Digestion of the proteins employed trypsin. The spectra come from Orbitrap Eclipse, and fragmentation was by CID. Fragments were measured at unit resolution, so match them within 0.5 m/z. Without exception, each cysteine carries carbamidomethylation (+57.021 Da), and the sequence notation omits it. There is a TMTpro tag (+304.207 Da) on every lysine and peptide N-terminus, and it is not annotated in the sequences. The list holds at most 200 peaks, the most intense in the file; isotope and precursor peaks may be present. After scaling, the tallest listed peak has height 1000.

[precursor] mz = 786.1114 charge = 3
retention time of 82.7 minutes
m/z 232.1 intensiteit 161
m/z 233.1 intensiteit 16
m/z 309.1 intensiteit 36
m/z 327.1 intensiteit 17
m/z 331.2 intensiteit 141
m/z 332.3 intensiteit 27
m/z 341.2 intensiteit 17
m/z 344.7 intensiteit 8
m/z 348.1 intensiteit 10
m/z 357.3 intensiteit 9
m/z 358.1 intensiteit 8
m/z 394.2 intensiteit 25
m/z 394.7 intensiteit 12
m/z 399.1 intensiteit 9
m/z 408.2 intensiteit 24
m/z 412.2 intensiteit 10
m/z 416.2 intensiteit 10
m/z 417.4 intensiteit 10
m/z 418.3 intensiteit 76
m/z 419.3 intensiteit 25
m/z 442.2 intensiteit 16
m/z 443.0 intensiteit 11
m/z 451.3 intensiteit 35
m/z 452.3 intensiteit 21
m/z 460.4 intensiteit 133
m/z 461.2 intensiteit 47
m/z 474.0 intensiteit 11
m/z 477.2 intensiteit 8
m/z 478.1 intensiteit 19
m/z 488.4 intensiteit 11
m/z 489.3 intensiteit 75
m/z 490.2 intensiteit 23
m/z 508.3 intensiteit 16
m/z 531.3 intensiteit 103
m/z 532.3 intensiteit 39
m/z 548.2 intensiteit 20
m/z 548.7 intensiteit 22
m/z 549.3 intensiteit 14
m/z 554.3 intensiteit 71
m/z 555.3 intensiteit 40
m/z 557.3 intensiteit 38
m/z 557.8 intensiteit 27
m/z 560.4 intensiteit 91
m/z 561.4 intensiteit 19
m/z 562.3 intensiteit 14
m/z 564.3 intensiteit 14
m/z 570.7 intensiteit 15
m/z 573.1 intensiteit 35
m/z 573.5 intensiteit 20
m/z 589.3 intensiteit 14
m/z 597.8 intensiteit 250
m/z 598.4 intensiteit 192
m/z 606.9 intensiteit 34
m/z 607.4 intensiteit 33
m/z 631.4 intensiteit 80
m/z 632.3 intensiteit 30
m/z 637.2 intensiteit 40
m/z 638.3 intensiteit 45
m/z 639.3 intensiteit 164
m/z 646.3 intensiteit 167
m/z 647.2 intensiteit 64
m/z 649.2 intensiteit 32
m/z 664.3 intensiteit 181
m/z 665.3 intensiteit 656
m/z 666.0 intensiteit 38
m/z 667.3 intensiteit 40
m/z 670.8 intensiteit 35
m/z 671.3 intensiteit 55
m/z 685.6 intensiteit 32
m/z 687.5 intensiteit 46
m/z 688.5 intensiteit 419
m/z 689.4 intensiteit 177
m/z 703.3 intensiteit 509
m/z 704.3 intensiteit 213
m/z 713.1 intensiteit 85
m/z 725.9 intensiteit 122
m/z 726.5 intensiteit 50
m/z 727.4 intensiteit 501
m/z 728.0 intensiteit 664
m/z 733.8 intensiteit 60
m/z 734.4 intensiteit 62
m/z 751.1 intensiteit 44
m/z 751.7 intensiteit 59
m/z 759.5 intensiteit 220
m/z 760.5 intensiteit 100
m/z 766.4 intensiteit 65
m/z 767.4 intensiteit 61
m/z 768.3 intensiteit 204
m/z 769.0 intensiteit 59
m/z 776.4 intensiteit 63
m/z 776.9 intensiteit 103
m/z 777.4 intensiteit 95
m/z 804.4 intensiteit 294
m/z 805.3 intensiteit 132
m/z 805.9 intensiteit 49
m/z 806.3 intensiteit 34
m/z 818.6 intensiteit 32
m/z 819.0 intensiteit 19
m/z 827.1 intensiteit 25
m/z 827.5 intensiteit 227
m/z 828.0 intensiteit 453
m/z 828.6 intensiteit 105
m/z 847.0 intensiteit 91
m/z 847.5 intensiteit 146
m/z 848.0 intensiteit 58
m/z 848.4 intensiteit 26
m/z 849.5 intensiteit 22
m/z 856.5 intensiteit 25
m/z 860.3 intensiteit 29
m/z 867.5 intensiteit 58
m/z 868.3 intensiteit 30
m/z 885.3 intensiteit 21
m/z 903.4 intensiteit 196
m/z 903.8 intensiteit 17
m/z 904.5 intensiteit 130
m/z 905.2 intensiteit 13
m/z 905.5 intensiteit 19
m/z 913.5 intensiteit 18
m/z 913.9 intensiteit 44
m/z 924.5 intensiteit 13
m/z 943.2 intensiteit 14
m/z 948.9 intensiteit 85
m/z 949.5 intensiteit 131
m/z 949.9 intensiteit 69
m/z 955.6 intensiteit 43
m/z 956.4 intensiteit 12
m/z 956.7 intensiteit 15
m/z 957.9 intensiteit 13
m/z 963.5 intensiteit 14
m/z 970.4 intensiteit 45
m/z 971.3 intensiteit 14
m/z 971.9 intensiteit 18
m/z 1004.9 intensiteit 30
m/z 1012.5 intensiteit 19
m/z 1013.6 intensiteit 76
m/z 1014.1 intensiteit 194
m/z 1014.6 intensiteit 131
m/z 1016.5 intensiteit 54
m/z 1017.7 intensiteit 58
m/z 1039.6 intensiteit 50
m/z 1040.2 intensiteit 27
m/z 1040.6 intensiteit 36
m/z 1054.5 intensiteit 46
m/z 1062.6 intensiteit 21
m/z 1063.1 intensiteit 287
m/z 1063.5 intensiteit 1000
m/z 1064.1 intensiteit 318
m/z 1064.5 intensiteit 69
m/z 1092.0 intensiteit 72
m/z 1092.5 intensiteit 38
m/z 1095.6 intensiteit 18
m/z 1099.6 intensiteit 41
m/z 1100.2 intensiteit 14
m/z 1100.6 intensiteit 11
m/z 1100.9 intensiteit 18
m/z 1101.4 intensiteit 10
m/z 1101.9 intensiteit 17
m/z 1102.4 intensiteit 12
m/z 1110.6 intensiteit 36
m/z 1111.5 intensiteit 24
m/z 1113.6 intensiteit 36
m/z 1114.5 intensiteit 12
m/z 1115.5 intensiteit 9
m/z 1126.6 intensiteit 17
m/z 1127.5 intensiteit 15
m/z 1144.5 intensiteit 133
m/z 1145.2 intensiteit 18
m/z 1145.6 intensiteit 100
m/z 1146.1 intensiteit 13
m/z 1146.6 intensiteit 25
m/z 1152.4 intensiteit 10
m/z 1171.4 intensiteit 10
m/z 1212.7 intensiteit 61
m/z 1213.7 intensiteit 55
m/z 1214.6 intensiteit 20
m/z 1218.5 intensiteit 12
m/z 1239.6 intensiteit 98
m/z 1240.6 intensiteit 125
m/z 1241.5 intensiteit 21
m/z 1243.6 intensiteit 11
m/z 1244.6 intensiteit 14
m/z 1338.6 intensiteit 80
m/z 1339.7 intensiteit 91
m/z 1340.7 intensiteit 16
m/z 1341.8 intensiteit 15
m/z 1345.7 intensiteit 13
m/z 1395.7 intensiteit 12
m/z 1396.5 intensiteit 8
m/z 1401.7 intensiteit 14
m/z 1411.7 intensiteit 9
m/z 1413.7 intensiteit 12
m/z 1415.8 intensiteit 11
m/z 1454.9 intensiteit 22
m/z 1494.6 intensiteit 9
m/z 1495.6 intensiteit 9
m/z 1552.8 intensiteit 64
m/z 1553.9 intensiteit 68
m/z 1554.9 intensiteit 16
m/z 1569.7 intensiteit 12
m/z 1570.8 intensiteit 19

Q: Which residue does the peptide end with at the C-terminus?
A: Residue: arginine (R).

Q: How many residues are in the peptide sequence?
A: 22 residues long.

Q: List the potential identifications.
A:
  LAAAGVPAGTVQLVTGDAEVGR, very high

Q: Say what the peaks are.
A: b20^2 1063.5, y7 703.3, b13^2 727.4, b15^2 828.0, b5 688.5, y8 804.4, b11-H2O^2 597.8, a6 759.5, y7 M+1 704.3, y9 903.4, y13-NH3^2 or y13-H2O^2 664.3, b5 M+1 689.4, y6 646.3, y2 232.1, y3 331.2, y4 460.4, y11 1144.5, y8 M+1 805.3, b18^2 949.5, y5 531.3, b14^2 or y16-NH3^2 777.4, b16-H2O^2 847.0, b3 560.4, b4 631.4, b19^2 1013.6, b1 418.3, b2 489.3, y6 M+1 647.2, b11 1212.7, b11 M+1 1213.7, y10 1016.5, y4 M+1 461.2, b8 955.6, b10 1113.6, b11^2 606.9, b4 M+1 632.3, b1 M+1 419.3, b2 M+1 490.2, b3 M+1 561.4, b10 M+1 1114.5

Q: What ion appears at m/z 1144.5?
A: mz=1144.5; ion=y11; description=the last 11 residues (QLVTGDAEVGR), charge 1+

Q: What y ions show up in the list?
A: y2, y3, y4, y5, y6, y7, y8, y9, y10 and y11.

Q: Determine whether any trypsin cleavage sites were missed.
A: None present.